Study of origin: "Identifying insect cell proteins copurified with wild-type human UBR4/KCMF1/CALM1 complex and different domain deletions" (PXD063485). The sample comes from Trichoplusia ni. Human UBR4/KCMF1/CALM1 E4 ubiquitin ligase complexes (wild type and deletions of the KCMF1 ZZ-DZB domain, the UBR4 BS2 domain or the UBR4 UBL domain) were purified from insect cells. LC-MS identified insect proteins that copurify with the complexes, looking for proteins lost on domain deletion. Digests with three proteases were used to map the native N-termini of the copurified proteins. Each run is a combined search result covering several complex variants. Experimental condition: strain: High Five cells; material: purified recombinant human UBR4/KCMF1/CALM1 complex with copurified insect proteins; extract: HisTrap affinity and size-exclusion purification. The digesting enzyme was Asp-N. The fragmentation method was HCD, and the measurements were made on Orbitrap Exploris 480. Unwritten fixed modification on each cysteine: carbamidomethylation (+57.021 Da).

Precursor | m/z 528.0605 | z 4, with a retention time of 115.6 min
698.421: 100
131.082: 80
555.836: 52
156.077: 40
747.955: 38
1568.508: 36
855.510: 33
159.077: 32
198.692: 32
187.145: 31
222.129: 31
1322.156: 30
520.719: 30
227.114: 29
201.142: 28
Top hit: SAIETLVTAISLIKQSKVAH [90%]
Mods: none; Calculated mass: 2108.2205 Da; Error: -3.6 ppm; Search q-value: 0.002; Cleavage: one end was not made by the enzyme
Assigned peaks:
698.421: y13^2
131.082: a2
555.836: y10^2
156.077: y1
747.955: y14^2
159.077: b2
227.114: y2